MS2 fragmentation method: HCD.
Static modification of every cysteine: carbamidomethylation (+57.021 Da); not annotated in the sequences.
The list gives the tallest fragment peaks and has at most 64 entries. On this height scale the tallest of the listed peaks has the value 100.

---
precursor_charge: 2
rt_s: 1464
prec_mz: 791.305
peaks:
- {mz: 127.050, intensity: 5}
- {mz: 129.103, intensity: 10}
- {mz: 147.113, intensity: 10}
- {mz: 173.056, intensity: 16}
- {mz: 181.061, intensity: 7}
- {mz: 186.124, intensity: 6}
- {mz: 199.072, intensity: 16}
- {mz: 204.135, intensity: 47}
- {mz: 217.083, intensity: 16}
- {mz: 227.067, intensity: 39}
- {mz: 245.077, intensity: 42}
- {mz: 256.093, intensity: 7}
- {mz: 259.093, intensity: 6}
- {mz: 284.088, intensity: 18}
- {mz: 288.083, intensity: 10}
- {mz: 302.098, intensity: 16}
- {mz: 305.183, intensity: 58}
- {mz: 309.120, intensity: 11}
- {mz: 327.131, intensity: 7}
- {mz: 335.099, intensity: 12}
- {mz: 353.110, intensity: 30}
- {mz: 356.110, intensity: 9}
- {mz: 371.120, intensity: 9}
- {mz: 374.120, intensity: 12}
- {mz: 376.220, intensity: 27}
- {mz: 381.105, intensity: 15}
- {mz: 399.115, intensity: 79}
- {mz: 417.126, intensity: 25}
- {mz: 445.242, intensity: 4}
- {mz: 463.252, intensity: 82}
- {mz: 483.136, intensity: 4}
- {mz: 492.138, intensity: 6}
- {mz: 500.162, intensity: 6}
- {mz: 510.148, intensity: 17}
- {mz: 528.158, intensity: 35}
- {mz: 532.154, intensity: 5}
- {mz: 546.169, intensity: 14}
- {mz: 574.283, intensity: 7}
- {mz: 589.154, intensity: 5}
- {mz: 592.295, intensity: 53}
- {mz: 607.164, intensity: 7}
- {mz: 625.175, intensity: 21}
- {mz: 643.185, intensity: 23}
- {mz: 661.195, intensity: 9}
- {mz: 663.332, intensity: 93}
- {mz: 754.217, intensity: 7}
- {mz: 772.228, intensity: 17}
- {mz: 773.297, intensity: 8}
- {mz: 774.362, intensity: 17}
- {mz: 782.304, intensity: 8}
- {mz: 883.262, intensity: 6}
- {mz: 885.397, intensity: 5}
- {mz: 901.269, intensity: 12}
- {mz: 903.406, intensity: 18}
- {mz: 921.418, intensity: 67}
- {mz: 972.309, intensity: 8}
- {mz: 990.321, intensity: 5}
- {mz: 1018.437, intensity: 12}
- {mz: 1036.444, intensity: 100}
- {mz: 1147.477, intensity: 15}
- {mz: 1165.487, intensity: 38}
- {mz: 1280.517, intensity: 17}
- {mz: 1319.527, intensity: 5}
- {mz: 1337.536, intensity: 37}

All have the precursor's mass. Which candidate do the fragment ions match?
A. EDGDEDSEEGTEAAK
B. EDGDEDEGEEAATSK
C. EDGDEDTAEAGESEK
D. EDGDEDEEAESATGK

(D)
Matching the b and y ions to the spectrum gives 11 for A, 11 for B, 11 for C and 18 for D.

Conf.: 99%
Fragment ions: 147.11 (y1 +K) | 204.14 (y2 +G) | 305.18 (y3 +T) | 376.22 (y4 +A) | 463.25 (y5 +S) | 592.30 (y6 +E) | 663.33 (y7 +A) | 921.42 (y9 +EE) | 1036.44 (y10 +D) | 1165.49 (y11 +E) | 1280.52 (y12 +D) | 1337.54 (y13 +G) | 245.08 (b2 +ED) | 302.10 (b3 +G) | 417.13 (b4 +D) | 546.17 (b5 +E) | 661.20 (b6 +D) | 990.32 (b9 +EEA) | 129.10 (y1-H2O) | 186.12 (y2-H2O) | 445.24 (y5-H2O) | 574.28 (y6-H2O) | 774.36 (y8-H2O) | 903.41 (y9-H2O) | 1018.44 (y10-H2O) | 1147.48 (y11-H2O) | 1319.53 (y13-H2O) | 227.07 (b2-H2O) | 284.09 (b3-H2O) | 399.12 (b4-H2O) | 528.16 (b5-H2O) | 643.19 (b6-H2O) | 772.23 (b7-H2O) | 901.27 (b8-H2O) | 972.31 (b9-H2O) | 217.08 (a2) | 782.30 (parent-H2O++) | 173.06 (DG internal) | 259.09 (EE internal) | 288.08 (DGD internal) | 356.11 (EDE-H2O internal) | 374.12 (EDE internal)